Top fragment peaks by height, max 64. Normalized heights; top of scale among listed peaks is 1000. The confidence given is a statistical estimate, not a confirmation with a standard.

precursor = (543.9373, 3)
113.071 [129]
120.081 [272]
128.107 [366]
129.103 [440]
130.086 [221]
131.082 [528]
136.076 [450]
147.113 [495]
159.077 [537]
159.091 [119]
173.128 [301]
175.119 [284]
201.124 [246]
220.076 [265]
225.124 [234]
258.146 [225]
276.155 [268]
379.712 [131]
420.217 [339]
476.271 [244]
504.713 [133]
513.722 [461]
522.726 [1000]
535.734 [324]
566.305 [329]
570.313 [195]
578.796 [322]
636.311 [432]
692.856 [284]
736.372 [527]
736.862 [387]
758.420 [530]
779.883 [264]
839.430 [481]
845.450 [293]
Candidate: ASSLDAHEETISIEK, probability 99%
Chemical formula: C68H112N18O28
Calculated monoisotopic mass: 1628.7893 Da
Precursor error: +0.4 ppm
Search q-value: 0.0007
Taxon: Homo sapiens
Interpreted peaks: b2 159.08 | a2 131.08 | y13 2+ 736.37 | y1 147.11 | y1-H2O 129.10 | y11 2+ 636.31 | y10 2+ 578.80 | y12 2+ 692.86 | y2 276.16 | y14 2+ 779.88 | y4 476.27 | y2-H2O 258.15 | y1-NH3 130.09

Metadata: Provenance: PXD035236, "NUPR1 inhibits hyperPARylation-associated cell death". Sample origin: Homo sapiens. The sample: strain: MiaPaCa-2; material: cell lysate immunoprecipitate; treatment: control (complete DMEM); time: 24 h; extract: anti-GFP immunoprecipitation (GFP-Trap). Digested with trypsin. The mass spectrometer used was Q Exactive Plus, with HCD as the fragmentation method.